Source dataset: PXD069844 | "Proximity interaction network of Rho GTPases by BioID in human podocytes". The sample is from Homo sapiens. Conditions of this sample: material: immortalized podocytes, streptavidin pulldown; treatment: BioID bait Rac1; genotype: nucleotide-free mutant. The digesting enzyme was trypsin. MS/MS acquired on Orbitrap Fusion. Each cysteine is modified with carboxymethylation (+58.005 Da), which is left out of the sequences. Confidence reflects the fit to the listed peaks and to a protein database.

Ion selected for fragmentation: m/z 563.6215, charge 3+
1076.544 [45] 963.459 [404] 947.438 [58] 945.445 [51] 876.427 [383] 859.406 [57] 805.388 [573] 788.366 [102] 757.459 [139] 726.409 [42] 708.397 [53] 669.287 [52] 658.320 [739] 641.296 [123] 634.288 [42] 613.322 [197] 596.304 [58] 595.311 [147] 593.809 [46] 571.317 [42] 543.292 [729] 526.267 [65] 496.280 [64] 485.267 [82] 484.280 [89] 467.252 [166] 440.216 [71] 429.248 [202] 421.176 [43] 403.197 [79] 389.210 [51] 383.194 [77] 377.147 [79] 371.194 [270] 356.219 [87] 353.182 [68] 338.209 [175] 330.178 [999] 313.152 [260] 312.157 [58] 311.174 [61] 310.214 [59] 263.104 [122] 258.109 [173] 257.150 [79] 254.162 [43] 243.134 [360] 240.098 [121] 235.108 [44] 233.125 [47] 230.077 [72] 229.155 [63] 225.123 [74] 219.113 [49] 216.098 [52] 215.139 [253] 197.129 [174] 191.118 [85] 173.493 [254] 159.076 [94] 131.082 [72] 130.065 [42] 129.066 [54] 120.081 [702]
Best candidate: ASPFSVESLLSDSPPR
Estimated probability: 85%
Could also be: something else 15%
Monoisotopic mass: 1687.8417 Da
Precursor error: +0.6 ppm
From protein: Homeobox protein unc-4 homolog (UNCX, A6NJT0)
Residues: 329-344
Protein's organism: Homo sapiens
Measured neutral mass: 1687.843 Da
Fragment annotation: [(120.081, "F immonium"), (131.082, "a2+"), (159.076, "b2+"), (254.162, "y2-H2O+"), (403.197, "b4+"), (641.296, "y6-NH3+"), (658.320, "y6+"), (805.388, "b8+")]